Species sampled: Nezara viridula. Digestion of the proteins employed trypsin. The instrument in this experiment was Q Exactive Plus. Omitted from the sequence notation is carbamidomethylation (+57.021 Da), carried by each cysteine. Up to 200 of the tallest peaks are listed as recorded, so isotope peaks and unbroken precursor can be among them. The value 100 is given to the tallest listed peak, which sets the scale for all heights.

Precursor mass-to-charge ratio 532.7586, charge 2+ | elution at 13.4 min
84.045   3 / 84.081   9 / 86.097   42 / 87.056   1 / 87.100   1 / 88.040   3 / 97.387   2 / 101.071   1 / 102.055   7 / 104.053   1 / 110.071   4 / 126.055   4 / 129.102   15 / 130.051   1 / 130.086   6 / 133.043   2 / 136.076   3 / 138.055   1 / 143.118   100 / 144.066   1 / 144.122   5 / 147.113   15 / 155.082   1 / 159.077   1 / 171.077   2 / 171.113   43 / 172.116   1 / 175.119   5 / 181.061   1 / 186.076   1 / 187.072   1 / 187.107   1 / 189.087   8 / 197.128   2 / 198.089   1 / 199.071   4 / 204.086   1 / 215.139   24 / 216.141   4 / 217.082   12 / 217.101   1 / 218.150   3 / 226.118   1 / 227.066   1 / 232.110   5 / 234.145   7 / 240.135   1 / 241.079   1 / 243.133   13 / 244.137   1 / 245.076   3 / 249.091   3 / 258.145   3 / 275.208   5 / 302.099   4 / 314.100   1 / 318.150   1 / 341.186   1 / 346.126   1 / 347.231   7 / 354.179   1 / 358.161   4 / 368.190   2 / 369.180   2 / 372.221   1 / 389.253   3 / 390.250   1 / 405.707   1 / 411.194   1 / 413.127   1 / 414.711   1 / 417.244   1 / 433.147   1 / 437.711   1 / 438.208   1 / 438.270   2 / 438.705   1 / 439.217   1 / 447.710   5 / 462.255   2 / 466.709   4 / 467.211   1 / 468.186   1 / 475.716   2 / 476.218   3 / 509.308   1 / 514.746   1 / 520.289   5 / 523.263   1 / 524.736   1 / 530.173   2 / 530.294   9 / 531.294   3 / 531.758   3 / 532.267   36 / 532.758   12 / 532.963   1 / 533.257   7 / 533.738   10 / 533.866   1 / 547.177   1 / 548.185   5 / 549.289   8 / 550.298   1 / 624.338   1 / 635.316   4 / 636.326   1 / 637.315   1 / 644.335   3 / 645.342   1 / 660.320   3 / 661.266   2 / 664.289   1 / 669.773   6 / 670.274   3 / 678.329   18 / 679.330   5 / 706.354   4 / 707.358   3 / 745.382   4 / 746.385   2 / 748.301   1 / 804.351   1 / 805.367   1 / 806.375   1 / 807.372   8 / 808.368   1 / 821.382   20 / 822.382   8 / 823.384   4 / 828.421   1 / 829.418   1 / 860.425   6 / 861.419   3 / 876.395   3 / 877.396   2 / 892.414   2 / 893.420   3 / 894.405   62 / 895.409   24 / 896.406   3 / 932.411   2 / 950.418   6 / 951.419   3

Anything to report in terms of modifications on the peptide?
None.

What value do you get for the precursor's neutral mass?
Take the m/z, subtract 1.00728, multiply what remains by 2, and you get 1063.503 Da.

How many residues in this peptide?
Its length is 10 residues.

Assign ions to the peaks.
mz,ion
147.113,y_1 +K
234.145,y_2 +S
347.231,y_3 +L
462.255,y_4 +D
549.289,y_5 +S
678.329,y_6 +E
807.372,y_7 +E
894.405,y_8 +S
447.710,y_8^2
171.113,b_2 +AV
258.145,b_3 +S
129.102,y_1-H2O
130.086,y_1-NH3
660.320,y_6-H2O
876.395,y_8-H2O
240.135,b_3-H2O
369.180,b_4-H2O
143.118,a_2
532.758,precursor^2
187.107,internal VS
189.087,internal SE-CO
199.071,internal SE-H2O
217.082,internal SE
346.126,internal SEE
84.045,immonium E-H2O
84.081,immonium K-NH3
86.097,immonium L/I
88.040,immonium D
102.055,immonium E
87.100,immonium L/I M+1
144.122,a_2 M+1
172.116,b_2 M+1
533.257,precursor^2 M+1
679.330,y_6 M+1
808.368,y_7 M+1
877.396,y_8-H2O M+1
895.409,y_8 M+1
896.406,y_8 M+2

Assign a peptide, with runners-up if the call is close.
#1 AVSEESDLSK [99%]

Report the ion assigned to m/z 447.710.
m/z 447.710 is y_8^2: the last 8 residues (SEESDLSK), charge 2+.